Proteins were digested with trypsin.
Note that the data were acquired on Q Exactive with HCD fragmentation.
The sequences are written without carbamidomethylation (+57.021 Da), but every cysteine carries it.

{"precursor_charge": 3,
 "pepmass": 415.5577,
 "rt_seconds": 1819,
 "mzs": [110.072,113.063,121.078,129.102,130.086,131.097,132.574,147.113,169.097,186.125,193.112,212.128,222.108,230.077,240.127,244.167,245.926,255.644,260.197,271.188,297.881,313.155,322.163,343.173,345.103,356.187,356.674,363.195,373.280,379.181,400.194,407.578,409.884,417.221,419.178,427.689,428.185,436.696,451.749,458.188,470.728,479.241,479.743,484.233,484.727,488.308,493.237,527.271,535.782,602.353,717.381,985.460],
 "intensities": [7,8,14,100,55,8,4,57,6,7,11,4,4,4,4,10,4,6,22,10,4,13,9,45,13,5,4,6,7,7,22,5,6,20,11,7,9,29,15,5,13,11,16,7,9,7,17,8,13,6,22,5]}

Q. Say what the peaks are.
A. 147.113 [y1 +K] | 260.197 [y2 +L] | 373.280 [y3 +L] | 488.308 [y4 +D] | 602.353 [y5 +N] | 717.381 [y6 +D] | 451.749 [y8²⁺ +GK] | 343.173 [b3 +RAD] | 400.194 [b4 +G] | 322.163 [b6²⁺ +KD] | 379.181 [b7²⁺ +N] | 436.696 [b8²⁺ +D] | 985.460 [b9 +L] | 493.237 [b9²⁺] | 129.102 [y1-H2O] | 130.086 [y1-NH3] | 535.782 [y10-H2O²⁺] | 255.644 [b5-H2O²⁺] | 313.155 [b6-H2O²⁺] | 427.689 [b8-H2O²⁺] | 428.185 [b8-NH3²⁺] | 484.233 [b9-H2O²⁺] | 484.727 [b9-NH3²⁺] | 409.884 [prec-NH3³⁺] | 186.125 [internal-GK] | 230.077 [internal-DN] | 345.103 [internal-DND] | 458.188 [internal-DNDL]

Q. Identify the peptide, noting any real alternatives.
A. RADGKDNDLLK [very strong]

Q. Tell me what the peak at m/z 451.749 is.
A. m/z 451.749 is labelled y8²⁺, which refers to the last 8 residues (GKDNDLLK), charge 2+.

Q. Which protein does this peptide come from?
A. Lipoxygenase (LOC112292633, A9U1H4), residues 398 to 408.

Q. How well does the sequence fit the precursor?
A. Taking 415.5580 as the calculated m/z, the error equals -0.6 ppm.

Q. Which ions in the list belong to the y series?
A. y1, y2, y3, y4, y5, y6 and y8.